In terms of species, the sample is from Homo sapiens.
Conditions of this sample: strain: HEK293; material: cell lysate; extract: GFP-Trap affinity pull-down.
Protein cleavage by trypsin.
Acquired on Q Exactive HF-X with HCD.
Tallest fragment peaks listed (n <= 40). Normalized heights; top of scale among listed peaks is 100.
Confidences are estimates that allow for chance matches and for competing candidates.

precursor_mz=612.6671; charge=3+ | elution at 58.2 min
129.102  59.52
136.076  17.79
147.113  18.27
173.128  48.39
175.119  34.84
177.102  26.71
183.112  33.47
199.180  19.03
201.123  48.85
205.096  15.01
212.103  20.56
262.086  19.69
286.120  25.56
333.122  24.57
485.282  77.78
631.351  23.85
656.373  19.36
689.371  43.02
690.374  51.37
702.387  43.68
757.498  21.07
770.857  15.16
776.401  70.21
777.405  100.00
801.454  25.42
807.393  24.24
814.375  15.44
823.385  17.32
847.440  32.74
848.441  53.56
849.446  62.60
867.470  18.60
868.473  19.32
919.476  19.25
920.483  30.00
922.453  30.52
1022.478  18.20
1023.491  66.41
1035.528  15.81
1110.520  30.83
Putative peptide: GFRNGSFGVLVATNVAAR
Confidence: 90%
Calculated monoisotopic mass: 1834.9802 Da
Precursor mass error: -0.4 ppm
Matched intensity: 17%
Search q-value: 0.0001
Protein: Nucleolar RNA helicase 2 (DDX21, Q9NR30)
Position in protein: 482-499
Measured neutral mass: 1834.979 Da
What each peak is:
y1+ 175.119
a2+ 177.102
b2+ 205.096
y6+ 631.351
y7+ 702.387
y8+ 801.454
b8+ 823.385
b9+ 922.453
b10+ 1035.528